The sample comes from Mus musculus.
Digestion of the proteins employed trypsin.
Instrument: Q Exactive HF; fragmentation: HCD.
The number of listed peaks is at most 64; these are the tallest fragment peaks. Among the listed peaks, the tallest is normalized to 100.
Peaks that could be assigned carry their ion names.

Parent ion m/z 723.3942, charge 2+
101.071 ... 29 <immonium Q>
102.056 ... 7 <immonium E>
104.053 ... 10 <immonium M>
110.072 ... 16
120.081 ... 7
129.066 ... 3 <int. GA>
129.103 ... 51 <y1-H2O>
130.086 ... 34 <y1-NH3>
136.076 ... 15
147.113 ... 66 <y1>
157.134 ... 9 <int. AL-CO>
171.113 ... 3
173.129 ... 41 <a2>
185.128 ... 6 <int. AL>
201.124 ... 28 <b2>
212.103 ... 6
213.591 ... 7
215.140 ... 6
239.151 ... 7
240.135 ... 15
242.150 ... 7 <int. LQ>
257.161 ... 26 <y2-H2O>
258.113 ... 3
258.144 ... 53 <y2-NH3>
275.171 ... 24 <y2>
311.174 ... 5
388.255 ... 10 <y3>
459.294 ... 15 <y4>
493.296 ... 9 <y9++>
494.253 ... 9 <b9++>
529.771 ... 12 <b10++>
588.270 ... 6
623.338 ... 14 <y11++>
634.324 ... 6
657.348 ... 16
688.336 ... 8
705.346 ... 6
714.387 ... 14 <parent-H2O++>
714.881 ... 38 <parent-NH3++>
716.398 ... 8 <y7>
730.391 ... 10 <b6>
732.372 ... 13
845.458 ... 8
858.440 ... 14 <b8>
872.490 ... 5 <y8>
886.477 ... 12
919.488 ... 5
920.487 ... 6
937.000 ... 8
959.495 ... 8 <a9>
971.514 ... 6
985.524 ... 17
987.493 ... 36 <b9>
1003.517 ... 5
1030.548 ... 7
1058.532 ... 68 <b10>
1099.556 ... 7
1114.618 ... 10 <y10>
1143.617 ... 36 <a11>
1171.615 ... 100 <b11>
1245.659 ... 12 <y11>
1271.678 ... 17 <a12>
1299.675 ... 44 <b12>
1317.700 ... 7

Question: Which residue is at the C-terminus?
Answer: It is lysine (K).

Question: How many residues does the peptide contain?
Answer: 13 residues.

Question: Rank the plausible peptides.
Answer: SLMELRGAEALQK
Reliability: 99%

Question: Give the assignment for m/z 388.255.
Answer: Assignment for m/z 388.255: y3, i.e. the last 3 residues (LQK), charge 1+.

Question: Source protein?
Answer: Calcium-transporting ATPase (Atp2b3, Q0VF55), residues 36 to 48.

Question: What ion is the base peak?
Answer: m/z 1171.615 corresponds to b11, i.e. the first 11 residues (SLMELRGAEAL), charge 1+.

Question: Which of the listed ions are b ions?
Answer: b2, b6, b8, b9, b10, b11 and b12.